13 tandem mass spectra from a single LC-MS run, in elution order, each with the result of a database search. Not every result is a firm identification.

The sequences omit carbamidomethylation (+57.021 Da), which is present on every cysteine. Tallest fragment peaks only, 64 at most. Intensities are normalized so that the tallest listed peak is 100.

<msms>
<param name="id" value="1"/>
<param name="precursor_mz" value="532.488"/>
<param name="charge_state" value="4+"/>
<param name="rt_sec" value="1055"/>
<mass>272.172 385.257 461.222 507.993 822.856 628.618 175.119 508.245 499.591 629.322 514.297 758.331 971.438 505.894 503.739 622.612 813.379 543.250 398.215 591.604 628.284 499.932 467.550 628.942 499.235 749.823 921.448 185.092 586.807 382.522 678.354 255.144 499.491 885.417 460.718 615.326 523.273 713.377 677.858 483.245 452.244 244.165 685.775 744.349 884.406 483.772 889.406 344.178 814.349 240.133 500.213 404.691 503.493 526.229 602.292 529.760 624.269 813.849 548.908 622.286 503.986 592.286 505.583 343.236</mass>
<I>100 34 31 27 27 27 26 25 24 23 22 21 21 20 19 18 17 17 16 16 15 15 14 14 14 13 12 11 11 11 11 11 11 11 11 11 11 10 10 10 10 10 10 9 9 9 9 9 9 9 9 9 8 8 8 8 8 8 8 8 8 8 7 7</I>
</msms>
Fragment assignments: y1 +R = 175.12 | y2 +P = 272.17 | y3 +I = 385.26 | y4 +E = 514.30 | y5 +D = 629.32 | y6 +D = 744.35 | y17^3 = 624.27 | b6 = 543.25 | b8^2 +HQ = 404.69 | b9 +I = 921.45 | b9^2 = 461.22 | b10^2 +H = 529.76 | b11^3 +S = 382.52 | b14^3 +AS(+79.97)D = 500.21 | y2-NH3 = 255.14 | y7-H3PO4 = 813.38 | y8-H3PO4 = 884.41 | y9-H3PO4 = 971.44 | b2-NH3 = 240.13 | b6-NH3 = 526.23 | b15-H3PO4^2 = 758.33 | b16-H3PO4^2 = 822.86 | precursor-H3PO4^4 = 507.99 | precursor-H3PO4^4 isotope = 508.25
Peptide: KQGGGDHQIHSAS(+79.97)DDEIPR, 0.90; else KQGGGDHQIHS(+79.97)ASDDEIPR, 0.05

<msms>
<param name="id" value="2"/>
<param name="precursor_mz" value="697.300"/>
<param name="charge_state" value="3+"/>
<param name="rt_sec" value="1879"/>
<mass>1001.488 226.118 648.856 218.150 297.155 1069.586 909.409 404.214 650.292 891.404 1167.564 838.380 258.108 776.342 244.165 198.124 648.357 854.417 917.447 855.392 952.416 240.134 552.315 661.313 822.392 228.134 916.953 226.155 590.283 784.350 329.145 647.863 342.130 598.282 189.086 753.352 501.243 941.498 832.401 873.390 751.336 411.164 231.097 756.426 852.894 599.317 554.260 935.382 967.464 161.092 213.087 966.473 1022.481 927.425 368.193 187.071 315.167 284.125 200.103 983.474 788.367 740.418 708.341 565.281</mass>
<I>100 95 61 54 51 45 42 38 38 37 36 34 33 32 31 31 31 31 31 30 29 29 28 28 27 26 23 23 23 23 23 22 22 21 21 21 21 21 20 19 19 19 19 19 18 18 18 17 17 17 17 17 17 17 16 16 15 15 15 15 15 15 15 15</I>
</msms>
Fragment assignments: y2 +PK = 244.17 | y3 +S(+79.97) = 411.16 | b2 +ST = 189.09 | b6^2 = 284.13 | b8 +SV = 753.35 | b10 +SS = 927.43 | y2-H2O = 226.16 | y6-H3PO4 = 650.29 | y7-H3PO4 = 751.34 | y8-H3PO4 = 838.38 | y9-H3PO4 = 952.42 | b10-H2O = 909.41 | b11-H2O = 1022.48 | a2 = 161.09
Peptide: STPSHGSVSSLNSTGS(+79.97)LS(+79.97)PK, 0.90; else STPSHGSVSSLNST(+79.97)GSLS(+79.97)PK, 0.05

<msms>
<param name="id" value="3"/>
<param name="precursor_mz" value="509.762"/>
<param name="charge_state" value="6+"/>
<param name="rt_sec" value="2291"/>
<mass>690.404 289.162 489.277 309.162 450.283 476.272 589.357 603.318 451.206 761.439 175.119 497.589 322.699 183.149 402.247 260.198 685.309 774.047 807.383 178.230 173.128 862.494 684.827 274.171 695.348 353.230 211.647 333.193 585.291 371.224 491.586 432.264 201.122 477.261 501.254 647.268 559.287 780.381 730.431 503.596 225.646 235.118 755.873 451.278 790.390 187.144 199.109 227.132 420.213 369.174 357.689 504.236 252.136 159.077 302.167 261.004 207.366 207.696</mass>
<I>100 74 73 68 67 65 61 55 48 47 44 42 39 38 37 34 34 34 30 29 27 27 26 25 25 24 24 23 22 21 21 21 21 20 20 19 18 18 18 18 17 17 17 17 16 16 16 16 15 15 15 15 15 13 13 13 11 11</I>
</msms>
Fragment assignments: y1 +R = 175.12 | y2 +N = 289.16 | y3 +L = 402.25 | y4 +S = 489.28 | y5 +N = 603.32 | y5^2 = 302.17 | b3 +LRT(+79.97) = 451.21 | b7^2 = 420.21 | b3-H3PO4 = 353.23 | b4-H3PO4 = 450.28 | b4-H3PO4^2 = 225.65 | b5-H3PO4^2 = 274.17 | b6-H3PO4^2 = 322.70 | b7-H3PO4^2 = 371.22 | b10-NH3^2 = 585.29
Peptide: LRT(+79.97)PPPPLPHAHTPNQHHAASINSLNR, 0.90

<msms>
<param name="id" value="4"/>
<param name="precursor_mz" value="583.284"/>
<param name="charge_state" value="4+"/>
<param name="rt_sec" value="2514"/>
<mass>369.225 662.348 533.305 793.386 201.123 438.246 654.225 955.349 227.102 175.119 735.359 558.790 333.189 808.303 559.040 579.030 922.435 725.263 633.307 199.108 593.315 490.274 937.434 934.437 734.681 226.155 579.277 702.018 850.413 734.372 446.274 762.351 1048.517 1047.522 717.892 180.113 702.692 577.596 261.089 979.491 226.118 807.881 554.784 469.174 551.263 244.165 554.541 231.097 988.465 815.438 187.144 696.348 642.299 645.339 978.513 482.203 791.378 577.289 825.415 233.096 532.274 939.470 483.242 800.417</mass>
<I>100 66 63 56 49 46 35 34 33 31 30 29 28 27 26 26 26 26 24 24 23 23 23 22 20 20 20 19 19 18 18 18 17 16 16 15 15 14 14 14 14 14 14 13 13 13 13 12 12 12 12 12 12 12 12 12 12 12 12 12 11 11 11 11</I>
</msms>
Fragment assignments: y1 +R = 175.12 | y3 +PP = 369.23 | y11^2 = 642.30 | y17^2 = 988.47 | y19^3 +PE = 734.68 | y19^4 = 551.26 | b2 +KP = 226.16 | b5 +EMF = 633.31 | b6 +E = 762.35 | b8 +TA = 934.44 | b9 +I = 1047.52 | b12^2 +KES = 696.35 | y4-H3PO4 = 438.25 | y11-H3PO4^2 = 593.32 | y15-H3PO4^2 = 800.42 | y17-H3PO4^2 = 939.47 | precursor-H3PO4^4 = 558.79 | precursor-NH3^4 = 579.03 | precursor-H3PO4^4 isotope = 559.04 | precursor-NH3^4 isotope = 579.28 | b9 isotope = 1048.52
Peptide: KPEMFETAIKESTSSKS(+79.97)PPR, 0.95

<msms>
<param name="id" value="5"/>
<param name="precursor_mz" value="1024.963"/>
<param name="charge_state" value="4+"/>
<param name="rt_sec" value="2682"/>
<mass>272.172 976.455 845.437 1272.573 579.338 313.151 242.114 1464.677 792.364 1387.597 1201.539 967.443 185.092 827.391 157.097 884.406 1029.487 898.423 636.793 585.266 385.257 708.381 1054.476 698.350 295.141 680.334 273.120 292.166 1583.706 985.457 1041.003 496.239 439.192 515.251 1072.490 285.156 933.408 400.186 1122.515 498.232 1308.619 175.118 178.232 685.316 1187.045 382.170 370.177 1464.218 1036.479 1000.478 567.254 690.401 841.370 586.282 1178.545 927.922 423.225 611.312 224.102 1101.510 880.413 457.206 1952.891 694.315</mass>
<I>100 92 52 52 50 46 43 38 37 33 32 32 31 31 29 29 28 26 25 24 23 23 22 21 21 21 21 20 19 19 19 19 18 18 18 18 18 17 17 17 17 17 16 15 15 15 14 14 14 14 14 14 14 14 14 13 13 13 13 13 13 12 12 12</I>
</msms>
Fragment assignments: y1 +R = 175.12 | y2 +P = 272.17 | y3 +I = 385.26 | y5 +GH = 579.34 | y6 +E = 708.38 | y7 +H = 845.44 | y7^2 = 423.23 | y17^2 = 933.41 | b2 +SP = 185.09 | b3 +G = 242.11 | b4 +A = 313.15 | b5 +S = 400.19 | b6 +G = 457.21 | b7 +Q = 585.27 | b8 +L = 698.35 | b9 +E = 827.39 | b10 +A = 898.42 | b11 +S = 985.46 | b12 +S = 1072.49 | y9-H3PO4 = 1029.49 | y9-H3PO4^2 = 515.25 | y11-H3PO4 = 1201.54 | y12-H3PO4 = 1272.57 | y12-H3PO4^2 = 636.79 | y13-H3PO4 = 1387.60 | y13-H3PO4^2 = 694.32 | y15-H3PO4 = 1583.71 | y15-H3PO4^2 = 792.36 | y17-H3PO4^2 = 884.41 | y18-H3PO4^2 = 927.92 | y19-H3PO4^2 = 976.46 | b3-H2O = 224.10 | b4-H2O = 295.14 | b5-H2O = 382.17 | b6-H2O = 439.19 | b7-H2O = 567.25 | b8-H2O = 680.33 | b10-H2O = 880.41 | b11-H2O = 967.44 | b12-H2O = 1054.48 | a2 = 157.10 | a4 = 285.16 | precursor-H3PO4^4 = 1000.48 | int(SGQ) = 273.12 | int(YK) = 292.17 | int(PSPVD) = 496.24 | int(PGASGQ) = 498.23
Peptide: SPGASGQLEASSPSQGSVEYKPSPSPVDAGDS(+79.97)DHEGHIPR, 0.99

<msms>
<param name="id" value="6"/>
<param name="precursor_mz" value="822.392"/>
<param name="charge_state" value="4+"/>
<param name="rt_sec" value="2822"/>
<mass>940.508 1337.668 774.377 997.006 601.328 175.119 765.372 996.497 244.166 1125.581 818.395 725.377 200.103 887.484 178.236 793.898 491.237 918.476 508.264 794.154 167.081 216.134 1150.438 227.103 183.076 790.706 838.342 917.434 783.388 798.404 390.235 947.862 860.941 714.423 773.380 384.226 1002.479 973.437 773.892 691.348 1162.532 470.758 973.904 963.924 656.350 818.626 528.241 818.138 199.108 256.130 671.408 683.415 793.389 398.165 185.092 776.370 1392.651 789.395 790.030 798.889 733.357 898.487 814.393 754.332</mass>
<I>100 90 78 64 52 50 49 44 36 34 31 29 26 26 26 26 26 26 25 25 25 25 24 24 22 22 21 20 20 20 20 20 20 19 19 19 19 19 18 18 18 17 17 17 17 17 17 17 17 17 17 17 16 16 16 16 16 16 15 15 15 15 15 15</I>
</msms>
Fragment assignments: y1 +R = 175.12 | y5 = 601.33 | y6 +L = 714.42 | y8 +PE = 940.51 | y8^2 = 470.76 | y10 +GQ = 1125.58 | y12 +PD = 1337.67 | y16^2 = 860.94 | y19^2 +PSS = 996.50 | b5-H3PO4 = 508.26 | b10-NH3 = 1150.44 | precursor-NH3^4 = 818.14 | int(SPA) = 256.13 | int(PASK) = 384.23 | int(PDGQ) = 398.17 | precursor-NH3^4 isotope = 818.40 | y19^2 isotope = 997.01
Peptide: QGRPS(+79.97)PTS(+79.97)PVKPSSPASKPDGQPELPLTDR, 0.45; else QGRPS(+79.97)PTSPVKPSS(+79.97)PASKPDGQPELPLTDR, 0.20; else QGRPS(+79.97)PT(+79.97)SPVKPSSPASKPDGQPELPLTDR, 0.05; else QGRPSPTS(+79.97)PVKPSS(+79.97)PASKPDGQPELPLTDR, 0.05

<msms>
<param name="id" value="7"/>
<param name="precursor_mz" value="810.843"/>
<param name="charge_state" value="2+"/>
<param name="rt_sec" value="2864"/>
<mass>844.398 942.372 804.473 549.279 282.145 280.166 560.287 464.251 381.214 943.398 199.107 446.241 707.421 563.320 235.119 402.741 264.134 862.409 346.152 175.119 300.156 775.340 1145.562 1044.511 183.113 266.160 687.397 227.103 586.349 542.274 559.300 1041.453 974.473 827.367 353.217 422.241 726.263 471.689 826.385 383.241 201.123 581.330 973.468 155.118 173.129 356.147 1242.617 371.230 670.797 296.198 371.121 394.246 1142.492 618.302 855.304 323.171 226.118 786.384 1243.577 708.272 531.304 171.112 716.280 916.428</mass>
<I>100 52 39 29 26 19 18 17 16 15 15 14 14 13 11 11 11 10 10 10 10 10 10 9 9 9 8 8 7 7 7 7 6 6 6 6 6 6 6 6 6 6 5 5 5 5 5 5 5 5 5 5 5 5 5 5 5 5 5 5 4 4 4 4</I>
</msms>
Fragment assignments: y1 +R = 175.12 | y4 +PNY = 549.28 | y5 +S(+79.97) = 716.28 | y7 +PE = 942.37 | y7^2 = 471.69 | y8 +V = 1041.45 | y9 +T = 1142.49 | y11^2 +PT = 670.80 | y5-H3PO4 = 618.30 | y7-H3PO4 = 844.40 | y9-H3PO4 = 1044.51 | y10-H3PO4 = 1145.56 | y11-H3PO4 = 1242.62 | b2-H3PO4 = 183.11 | b3-H3PO4 = 280.17 | b4-H3PO4 = 381.21 | b6-H3PO4 = 581.33 | int(PT-CO) = 171.11 | int(TV-CO) = 173.13 | int(PT) = 199.11 | int(TV) = 201.12 | int(PE) = 227.10 | int(PTT-H2O) = 282.15 | int(PTT) = 300.16
Peptide: S(+79.97)LPTTVPES(+79.97)PNYR, 0.99

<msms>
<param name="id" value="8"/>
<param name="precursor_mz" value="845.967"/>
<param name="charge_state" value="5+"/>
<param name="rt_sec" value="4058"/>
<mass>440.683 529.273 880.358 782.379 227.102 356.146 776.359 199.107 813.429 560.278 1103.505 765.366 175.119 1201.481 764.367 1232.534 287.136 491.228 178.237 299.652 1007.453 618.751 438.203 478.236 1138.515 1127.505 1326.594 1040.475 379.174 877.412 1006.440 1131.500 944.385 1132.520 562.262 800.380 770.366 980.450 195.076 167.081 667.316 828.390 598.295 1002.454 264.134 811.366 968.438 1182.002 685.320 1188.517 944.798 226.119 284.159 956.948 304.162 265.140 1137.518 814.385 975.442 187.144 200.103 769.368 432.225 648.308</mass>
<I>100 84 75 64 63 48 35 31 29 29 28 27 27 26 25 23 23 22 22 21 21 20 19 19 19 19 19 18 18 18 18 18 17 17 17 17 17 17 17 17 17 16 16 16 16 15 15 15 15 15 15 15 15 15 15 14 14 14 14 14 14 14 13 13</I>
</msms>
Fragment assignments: y1 +R = 175.12 | y2 +E = 304.16 | y3 +Q = 432.23 | y4 +P = 529.27 | y4^2 = 265.14 | y7 +PSS(+79.97) = 880.36 | y7^2 = 440.68 | b3 +ASQ = 287.14 | b9 = 944.39 | b12 +EAG = 1201.48 | y5-H3PO4 = 598.30 | y5-H3PO4^2 = 299.65 | y6-H3PO4 = 685.32 | y7-H3PO4 = 782.38 | y9-H3PO4 = 1040.48 | y10-H3PO4 = 1137.52 | y17-H3PO4^2 = 956.95 | y18-H3PO4^2 = 1007.45 | y20-H3PO4^2 = 1132.52 | b12-H3PO4 = 1103.51 | int(TP) = 199.11 | int(AQ) = 200.10 | int(QP) = 226.12 | int(PE) = 227.10 | int(PEE) = 356.15 | y10-H3PO4 isotope = 1138.52
Peptide: ASQPS(+79.97)PPAQEAGYSTLAQSYTPDHPSELPEEPSS(+79.97)PQER, 0.80

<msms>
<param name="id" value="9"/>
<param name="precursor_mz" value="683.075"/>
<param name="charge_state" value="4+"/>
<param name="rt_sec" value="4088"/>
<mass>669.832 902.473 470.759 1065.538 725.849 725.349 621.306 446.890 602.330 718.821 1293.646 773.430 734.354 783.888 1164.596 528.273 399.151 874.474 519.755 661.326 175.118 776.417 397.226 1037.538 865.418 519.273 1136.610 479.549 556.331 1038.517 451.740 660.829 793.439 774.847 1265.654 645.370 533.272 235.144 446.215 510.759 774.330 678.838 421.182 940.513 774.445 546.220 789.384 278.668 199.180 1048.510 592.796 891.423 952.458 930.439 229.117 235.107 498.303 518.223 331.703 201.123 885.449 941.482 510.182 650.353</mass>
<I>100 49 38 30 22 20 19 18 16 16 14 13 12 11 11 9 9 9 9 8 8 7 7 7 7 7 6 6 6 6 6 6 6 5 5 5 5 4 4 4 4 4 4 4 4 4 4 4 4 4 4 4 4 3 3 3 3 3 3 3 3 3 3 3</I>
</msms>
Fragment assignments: y1 +R = 175.12 | y4 +PQR = 556.33 | y4^2 = 278.67 | y7 +PAS(+79.97) = 891.42 | y7^2 = 446.22 | y12^2 = 718.82 | y12^3 = 479.55 | b4 = 498.30 | b5 +F = 645.37 | b6 +Q = 773.43 | b7 +E = 902.47 | b7^2 = 451.74 | b8 +Y = 1065.54 | b8^2 = 533.27 | b9 +V = 1164.60 | b10 +E = 1293.65 | y7-H3PO4 = 793.44 | y7-H3PO4^2 = 397.23 | y8-H3PO4 = 940.51 | y8-H3PO4^2 = 470.76 | y9-H3PO4^2 = 528.27 | y10-H3PO4^2 = 592.80 | y11-H3PO4^2 = 621.31 | y12-H3PO4^2 = 669.83 | y13-H3PO4^2 = 734.35 | y13-H2O^2 = 774.33 | y14-H3PO4^2 = 783.89 | y15-H3PO4^2 = 865.42 | b7-NH3 = 885.45 | b8-NH3 = 1048.51 | a2 = 199.18 | a7 = 874.47 | a8 = 1037.54 | a9 = 1136.61 | a10 = 1265.65 | int(VE-CO) = 201.12 | int(VE) = 229.12 | int(PGED) = 399.15 | int(PGEDF) = 546.22
Peptide: LIRDFQEYVEPGEDFPAS(+79.97)PQRR, 0.99

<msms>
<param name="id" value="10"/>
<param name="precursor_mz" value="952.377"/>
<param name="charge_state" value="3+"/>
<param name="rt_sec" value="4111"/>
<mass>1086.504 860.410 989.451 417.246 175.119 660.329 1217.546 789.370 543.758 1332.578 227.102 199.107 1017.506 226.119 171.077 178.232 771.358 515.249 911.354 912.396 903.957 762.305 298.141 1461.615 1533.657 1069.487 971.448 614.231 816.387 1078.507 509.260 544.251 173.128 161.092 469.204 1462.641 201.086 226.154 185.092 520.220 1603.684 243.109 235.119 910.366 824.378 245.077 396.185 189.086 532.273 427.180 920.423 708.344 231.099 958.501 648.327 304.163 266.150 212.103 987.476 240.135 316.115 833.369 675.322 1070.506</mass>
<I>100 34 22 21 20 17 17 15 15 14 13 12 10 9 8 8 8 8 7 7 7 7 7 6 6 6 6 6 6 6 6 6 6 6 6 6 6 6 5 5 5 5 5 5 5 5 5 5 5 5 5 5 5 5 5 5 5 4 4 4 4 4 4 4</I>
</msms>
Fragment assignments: y1 +R = 175.12 | y2 +E = 304.16 | y3 +L = 417.25 | y4 +D = 532.27 | y5 +Q = 660.33 | y6 +E = 789.37 | y7 +A = 860.41 | y8 +E = 989.45 | y9 +P = 1086.50 | y9^2 = 543.76 | y10 +M = 1217.55 | y11 +D = 1332.58 | y12 +E = 1461.62 | y14 +AA = 1603.68 | y4-NH3 = 515.25 | y6-H2O = 771.36 | y8-H2O = 971.45 | y9-NH3 = 1069.49 | int(PE-CO) = 199.11 | int(AE) = 201.09 | int(PE) = 227.10 | int(ED) = 245.08 | int(PEA) = 298.14 | int(AED) = 316.12 | int(PEAE) = 427.18
Peptide: QS(+79.97)MSSQS(+79.97)LDKAAEDMPEAEQDLER, 0.20; else QS(+79.97)MSS(+79.97)QSLDKAAEDMPEAEQDLER, 0.15; else QSMS(+79.97)SQS(+79.97)LDKAAEDMPEAEQDLER, 0.15; else QSMS(+79.97)S(+79.97)QSLDKAAEDMPEAEQDLER, 0.15

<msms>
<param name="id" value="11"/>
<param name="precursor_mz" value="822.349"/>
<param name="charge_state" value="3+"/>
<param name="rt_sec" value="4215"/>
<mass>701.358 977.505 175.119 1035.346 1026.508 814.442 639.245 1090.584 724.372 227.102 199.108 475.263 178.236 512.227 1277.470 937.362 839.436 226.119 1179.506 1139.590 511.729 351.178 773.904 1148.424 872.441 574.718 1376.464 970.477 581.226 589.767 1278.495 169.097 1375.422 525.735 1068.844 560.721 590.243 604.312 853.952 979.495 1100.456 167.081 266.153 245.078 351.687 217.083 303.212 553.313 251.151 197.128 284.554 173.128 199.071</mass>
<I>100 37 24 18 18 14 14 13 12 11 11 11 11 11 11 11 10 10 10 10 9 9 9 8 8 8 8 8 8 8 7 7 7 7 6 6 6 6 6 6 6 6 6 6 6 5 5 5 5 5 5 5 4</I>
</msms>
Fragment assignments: y1 +R = 175.12 | y4 +AQT = 475.26 | y6 +PE = 701.36 | y6^2 = 351.18 | y7 +I = 814.44 | y8 +Y = 977.51 | y9 +I = 1090.58 | b10-H3PO4 = 1035.35 | b11-H3PO4 = 1148.42 | b11-H3PO4^2 = 574.72 | b12-H3PO4 = 1277.47 | int(ES-H2O) = 199.07 | int(PE-CO) = 199.11 | int(ES) = 217.08 | int(PE) = 227.10
Peptide: HS(+79.97)SATESADS(+79.97)IEIYIPEAQTR, 0.15; else HS(+79.97)SATES(+79.97)ADSIEIYIPEAQTR, 0.15; else HS(+79.97)S(+79.97)ATESADSIEIYIPEAQTR, 0.10; else HSSATES(+79.97)ADS(+79.97)IEIYIPEAQTR, 0.10

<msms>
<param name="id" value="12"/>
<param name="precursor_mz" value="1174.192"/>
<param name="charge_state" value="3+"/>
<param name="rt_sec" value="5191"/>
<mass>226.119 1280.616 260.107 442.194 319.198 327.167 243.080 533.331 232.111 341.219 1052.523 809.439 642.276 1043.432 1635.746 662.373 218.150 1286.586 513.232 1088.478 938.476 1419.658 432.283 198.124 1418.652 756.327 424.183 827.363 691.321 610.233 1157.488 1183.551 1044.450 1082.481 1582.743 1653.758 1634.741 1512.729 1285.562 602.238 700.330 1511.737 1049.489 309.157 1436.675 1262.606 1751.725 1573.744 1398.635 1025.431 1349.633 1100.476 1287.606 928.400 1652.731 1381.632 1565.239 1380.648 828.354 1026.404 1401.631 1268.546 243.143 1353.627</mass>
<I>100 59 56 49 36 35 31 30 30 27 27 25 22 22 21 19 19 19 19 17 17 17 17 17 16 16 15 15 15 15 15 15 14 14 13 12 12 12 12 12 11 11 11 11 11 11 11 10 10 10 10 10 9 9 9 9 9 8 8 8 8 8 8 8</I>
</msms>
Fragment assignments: y2 +AK = 218.15 | y3 +T = 319.20 | y4 +L = 432.28 | y5 +T = 533.33 | y6 +E = 662.37 | y7 +F = 809.44 | y8 +E = 938.48 | y9 +N = 1052.52 | y10 +M = 1183.55 | y11 +P = 1280.62 | b2 +VC = 260.11 | y11-H2O = 1262.61 | y12-H3PO4 = 1349.63 | y13-H3PO4 = 1436.68 | y15-H3PO4 = 1652.73 | y25-H2O^2 = 1401.63 | a2 = 232.11 | int(PQT-H2O) = 309.16 | int(PQT) = 327.17 | int(PQTD) = 442.19 | int(PQTDA) = 513.23 | int(PQTDAE) = 642.28
Peptide: VCPQTDAENATDNKLISESS(+79.97)PMNEFETLTAK, 0.80; else VCPQTDAENATDNKLISES(+79.97)SPMNEFETLTAK, 0.05

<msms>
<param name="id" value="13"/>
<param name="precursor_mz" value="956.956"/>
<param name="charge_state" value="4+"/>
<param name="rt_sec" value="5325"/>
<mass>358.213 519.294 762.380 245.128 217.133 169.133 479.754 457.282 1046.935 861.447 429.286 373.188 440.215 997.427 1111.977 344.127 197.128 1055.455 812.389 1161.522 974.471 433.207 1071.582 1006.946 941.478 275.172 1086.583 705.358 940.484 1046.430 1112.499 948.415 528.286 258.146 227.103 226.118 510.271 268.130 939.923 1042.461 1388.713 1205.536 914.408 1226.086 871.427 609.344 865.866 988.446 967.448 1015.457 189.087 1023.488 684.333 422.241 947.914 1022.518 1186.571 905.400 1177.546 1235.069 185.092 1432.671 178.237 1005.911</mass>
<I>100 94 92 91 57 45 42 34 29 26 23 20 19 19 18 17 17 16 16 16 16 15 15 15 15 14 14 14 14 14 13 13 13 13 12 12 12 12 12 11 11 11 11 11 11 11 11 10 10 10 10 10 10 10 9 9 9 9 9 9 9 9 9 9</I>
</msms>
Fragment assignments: y2 +QK = 275.17 | y3 +F = 422.24 | y4 +P = 519.29 | y6 +GE = 705.36 | y7 +G = 762.38 | y8 +V = 861.45 | y9^2 +P = 479.75 | y10 +I = 1071.58 | y13 +MSV = 1388.71 | b2 +ST = 189.09 | b4 +PF = 433.21 | b21^2 = 1161.52 | y9-H2O = 940.48 | y9-NH3 = 941.48 | b3-H2O = 268.13 | b5-H2O = 528.29 | a3 = 258.15 | int(PMD) = 344.13 | int(PFI) = 358.21 | int(PFQ) = 373.19 | int(PVGGE) = 440.22 | int(PFIV) = 457.28
Peptide: STPFIVPSS(+79.97)PTEQGGRKDEPMDMSVIPVGGEPFQK, 0.55; else STPFIVPS(+79.97)SPTEQGGRKDEPMDMSVIPVGGEPFQK, 0.25; else STPFIVPSSPT(+79.97)EQGGRKDEPMDMSVIPVGGEPFQK, 0.05

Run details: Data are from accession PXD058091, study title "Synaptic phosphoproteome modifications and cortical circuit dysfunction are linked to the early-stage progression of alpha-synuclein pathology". Taxonomy: Mus musculus. Conditions of this sample: strain: C57; material: sensorimotor cortex homogenate; treatment: monomeric alpha-synuclein (control); time: 3 months post-injection; extract: phosphopeptide enrichment (PolyMAC). The proteins had been digested by trypsin. Fragmentation: HCD; instrument: Orbitrap Fusion Lumos.